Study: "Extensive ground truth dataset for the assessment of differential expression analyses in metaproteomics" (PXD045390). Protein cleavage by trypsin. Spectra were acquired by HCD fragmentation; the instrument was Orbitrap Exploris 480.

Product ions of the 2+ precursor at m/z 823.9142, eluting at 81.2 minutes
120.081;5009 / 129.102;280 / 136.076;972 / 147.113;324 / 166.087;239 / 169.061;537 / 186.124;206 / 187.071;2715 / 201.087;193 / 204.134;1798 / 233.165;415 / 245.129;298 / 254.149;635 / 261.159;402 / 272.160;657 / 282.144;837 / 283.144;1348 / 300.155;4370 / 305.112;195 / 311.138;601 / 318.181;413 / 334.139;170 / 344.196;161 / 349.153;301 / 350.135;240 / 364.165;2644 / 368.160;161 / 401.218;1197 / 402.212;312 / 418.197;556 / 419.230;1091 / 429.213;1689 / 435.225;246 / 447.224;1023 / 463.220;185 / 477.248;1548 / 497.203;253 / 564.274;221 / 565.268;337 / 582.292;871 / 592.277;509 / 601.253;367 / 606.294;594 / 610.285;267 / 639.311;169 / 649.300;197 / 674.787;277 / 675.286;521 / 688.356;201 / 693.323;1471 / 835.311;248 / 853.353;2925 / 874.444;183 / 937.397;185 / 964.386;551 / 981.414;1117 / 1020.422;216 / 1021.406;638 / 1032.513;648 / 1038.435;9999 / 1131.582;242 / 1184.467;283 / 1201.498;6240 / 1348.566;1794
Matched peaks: {"120.081": "imm(F)", "201.087": "b2", "429.213": "y8-NH3 2+", "688.356": "y13 2+", "874.444": "y8", "1032.513": "y10", "1131.582": "y11"}
Interpretation: AEAPFVGTGM[Oxidation]EPVVAR (0.65)
Probably mixed in: EGLFYGQC[Carbamidomethyl]SELC[Carbamidomethyl]GK, 2+, precursor 824.36. Ions: y1 147.113, b2 187.071, y2 204.134, b3 300.155, y3 364.165, b4 447.224, y4 477.248, y5 606.294, b5 610.285, y6 693.323, y7 853.353, y8 981.414, y9 1038.435, y10 1201.498, y11 1348.566